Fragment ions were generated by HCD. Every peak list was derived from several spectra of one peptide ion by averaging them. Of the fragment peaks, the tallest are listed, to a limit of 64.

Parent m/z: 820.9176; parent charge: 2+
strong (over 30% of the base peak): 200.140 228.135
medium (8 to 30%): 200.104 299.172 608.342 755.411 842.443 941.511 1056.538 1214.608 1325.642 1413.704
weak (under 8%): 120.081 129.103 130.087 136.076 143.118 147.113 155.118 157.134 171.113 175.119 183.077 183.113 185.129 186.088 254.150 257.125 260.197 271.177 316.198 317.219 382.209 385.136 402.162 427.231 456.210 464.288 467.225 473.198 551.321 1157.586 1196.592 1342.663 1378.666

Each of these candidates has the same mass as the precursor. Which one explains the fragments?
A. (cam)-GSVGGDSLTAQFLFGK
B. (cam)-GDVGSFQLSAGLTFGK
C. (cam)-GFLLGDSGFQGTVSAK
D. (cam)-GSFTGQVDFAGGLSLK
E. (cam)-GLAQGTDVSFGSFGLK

Answer: E ((cam)-GLAQGTDVSFGSFGLK). For the b and y ions, the match counts are 2 for A, 2 for B, 1 for C, 2 for D and 17 for E.

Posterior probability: 0.99
Matched peaks: 200.140 -> a2; 228.135 -> b2; 1214.608 -> y12; 842.443 -> y8; 299.172 -> b3; 608.342 -> y6; 1413.704 -> y14; 941.511 -> y9; 1056.538 -> y10; 755.411 -> y7; 1325.642 -> y13-NH3; 200.104 -> internal AQ; 143.118 -> internal GL-CO; 317.219 -> y3; 1157.586 -> y11; 147.113 -> y1; 464.288 -> y4; 129.103 -> y1-H2O; 120.081 -> imm. F; 1342.663 -> y13; 551.321 -> y5; 1196.592 -> y12-H2O; 130.087 -> y1-NH3; 185.129 -> internal LA; 427.231 -> b4; 257.125 -> internal AQG; 157.134 -> internal LA-CO; 402.162 -> internal QGTD; 271.177 -> a3; 171.113 -> internal GL; 260.197 -> y2; 186.088 -> internal QG; 467.225 -> b5-NH3